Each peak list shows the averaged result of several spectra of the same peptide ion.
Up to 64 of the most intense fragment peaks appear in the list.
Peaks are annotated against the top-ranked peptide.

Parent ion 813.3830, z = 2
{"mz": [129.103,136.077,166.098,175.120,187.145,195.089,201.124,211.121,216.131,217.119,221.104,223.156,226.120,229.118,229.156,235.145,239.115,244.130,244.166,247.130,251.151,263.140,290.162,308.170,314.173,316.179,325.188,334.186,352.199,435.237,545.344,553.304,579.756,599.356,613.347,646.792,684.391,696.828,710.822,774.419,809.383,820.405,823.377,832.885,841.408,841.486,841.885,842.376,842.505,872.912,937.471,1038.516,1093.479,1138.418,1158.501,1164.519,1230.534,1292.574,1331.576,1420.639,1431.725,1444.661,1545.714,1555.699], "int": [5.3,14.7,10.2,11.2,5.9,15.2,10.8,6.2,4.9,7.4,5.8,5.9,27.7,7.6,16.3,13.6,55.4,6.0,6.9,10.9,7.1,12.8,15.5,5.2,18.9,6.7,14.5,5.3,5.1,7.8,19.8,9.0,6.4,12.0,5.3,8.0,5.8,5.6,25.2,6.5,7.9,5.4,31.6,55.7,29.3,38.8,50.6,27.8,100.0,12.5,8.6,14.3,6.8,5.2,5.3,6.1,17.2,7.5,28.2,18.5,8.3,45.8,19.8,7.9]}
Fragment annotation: 175.120 = y1, 545.344 = y5, 774.419 = y7, 937.471 = y8, 1038.516 = y9, 239.115 = b2, 352.199 = b3, 221.104 = b2-H2O, 334.186 = b3-H2O, 435.237 = b4-H2O, 211.121 = a2, 136.077 = Y immonium
Proposed peptide: HTLTC(+31.99)TYNDLASVR (99%)
Modifications: dioxidation on C5
Elemental formula: C67H108N20O25S
Calculated mass: 1624.7515 Da
Intensity explained: 16%
Backbone bonds with an ion: 7 of 13
Order not fixed by the main ion series: H1-T2, T4-C5, N8-D9, L10-V13

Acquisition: Organism: Escherichia coli. The data were collected using HCD fragmentation.